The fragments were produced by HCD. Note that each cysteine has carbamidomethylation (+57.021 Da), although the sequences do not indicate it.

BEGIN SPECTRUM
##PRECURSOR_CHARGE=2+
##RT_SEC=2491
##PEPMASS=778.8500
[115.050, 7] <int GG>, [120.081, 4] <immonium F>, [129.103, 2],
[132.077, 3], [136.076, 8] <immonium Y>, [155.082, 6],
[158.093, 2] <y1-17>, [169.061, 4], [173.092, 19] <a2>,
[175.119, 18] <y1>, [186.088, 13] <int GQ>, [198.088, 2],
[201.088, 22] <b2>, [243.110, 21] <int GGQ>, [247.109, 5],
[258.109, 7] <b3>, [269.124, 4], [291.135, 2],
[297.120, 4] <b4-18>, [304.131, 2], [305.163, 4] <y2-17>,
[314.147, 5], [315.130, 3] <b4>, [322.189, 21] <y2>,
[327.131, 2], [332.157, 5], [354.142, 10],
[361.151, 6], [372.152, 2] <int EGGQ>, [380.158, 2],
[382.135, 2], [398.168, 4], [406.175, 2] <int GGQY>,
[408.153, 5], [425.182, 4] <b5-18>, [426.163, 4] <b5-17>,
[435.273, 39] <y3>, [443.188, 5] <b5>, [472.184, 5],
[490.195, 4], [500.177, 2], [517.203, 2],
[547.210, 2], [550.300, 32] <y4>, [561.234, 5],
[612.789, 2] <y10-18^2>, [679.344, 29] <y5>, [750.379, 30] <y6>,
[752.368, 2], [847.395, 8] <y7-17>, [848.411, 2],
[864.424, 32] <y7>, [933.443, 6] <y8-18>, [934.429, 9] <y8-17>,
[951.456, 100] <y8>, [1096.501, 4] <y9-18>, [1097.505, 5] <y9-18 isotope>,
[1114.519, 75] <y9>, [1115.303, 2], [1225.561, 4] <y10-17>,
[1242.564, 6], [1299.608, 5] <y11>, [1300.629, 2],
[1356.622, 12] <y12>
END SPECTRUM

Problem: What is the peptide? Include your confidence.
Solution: AEGGQYSNAEDIFR [99%]